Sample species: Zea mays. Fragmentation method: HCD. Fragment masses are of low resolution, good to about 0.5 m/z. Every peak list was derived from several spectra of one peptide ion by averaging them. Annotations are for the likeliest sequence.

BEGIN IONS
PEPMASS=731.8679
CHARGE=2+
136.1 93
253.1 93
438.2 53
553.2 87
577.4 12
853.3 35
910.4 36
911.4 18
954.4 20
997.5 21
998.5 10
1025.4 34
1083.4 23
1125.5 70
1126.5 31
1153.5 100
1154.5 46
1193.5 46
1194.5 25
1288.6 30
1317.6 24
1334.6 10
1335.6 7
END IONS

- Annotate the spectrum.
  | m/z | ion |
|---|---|
| 853.3 | y8 |
| 910.4 | y9 +G |
| 1025.4 | y10 +D |
| 1193.5 | y12 +PA |
| 553.2 | b5 |
| 954.4 | b9 |
| 1153.5 | b12 +AGA |
| 577.4 | b12++ |
| 253.1 | b2-NH3 |
| 997.5 | a10 |
| 1288.6 | a13 |
| 438.2 | y4 or b4 |
| 136.1 | imm Y |
| 911.4 | y9 isotope |
| 1154.5 | b12 isotope |
| 1194.5 | y12 isotope |

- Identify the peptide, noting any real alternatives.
  LRPADGNETAGAYK [99%]

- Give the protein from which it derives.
  Transketolase, chloroplastic (Q7SIC9), residues 504 to 517.